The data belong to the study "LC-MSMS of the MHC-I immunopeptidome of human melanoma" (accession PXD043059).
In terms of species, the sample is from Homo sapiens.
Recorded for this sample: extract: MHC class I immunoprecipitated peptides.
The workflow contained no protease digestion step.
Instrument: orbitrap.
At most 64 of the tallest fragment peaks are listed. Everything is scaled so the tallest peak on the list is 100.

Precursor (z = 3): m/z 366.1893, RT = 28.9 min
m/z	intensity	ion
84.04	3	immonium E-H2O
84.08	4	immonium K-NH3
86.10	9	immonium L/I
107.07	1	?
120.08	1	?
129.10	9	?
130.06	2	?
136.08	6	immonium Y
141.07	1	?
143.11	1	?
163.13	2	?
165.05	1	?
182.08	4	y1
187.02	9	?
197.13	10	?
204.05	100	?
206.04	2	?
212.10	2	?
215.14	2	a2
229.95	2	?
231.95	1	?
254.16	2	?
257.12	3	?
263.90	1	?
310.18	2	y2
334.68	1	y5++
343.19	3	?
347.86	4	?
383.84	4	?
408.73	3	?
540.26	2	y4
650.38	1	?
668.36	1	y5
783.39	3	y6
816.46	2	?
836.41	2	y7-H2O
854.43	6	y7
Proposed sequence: EIADKTEKY
Assignment confidence: 99%
Elemental formula: C48H77N11O18
Theoretical neutral mass: 1095.5448 Da
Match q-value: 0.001
Species: Homo sapiens
Precursor neutral mass: 1095.546 Da